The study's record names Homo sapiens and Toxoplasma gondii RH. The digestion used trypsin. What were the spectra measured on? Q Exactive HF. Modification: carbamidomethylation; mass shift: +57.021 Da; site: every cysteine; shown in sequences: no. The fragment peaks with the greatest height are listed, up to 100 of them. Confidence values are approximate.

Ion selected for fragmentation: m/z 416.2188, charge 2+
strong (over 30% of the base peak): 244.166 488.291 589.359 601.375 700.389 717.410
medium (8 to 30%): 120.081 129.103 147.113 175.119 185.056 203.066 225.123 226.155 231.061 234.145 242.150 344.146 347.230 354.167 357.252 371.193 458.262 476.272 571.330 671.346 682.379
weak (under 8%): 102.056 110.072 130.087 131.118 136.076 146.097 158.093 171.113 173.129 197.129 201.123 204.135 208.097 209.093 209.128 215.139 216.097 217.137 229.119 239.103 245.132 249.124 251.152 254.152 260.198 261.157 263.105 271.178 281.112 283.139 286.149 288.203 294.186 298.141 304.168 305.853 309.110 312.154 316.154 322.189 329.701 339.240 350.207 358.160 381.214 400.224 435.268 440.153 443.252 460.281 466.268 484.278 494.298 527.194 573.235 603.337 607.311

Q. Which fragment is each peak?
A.
m/z 147.113: y1+ +K
m/z 244.166: y2+ +P
m/z 357.252: y3+ +L
m/z 488.291: y4+ +M
m/z 601.375: y5+ +L
m/z 231.061: b2+ +DD
m/z 344.146: b3+ +L
m/z 129.103: y1-H2O+
m/z 130.087: y1-NH3+
m/z 226.155: y2-H2O+
m/z 339.240: y3-H2O+
m/z 203.066: a2+
m/z 316.154: a3+

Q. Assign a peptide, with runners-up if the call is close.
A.
1. DDLMLPK (confidence 99%)

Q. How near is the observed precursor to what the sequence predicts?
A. From the calculated m/z, 416.2177, an error of +2.7 ppm follows.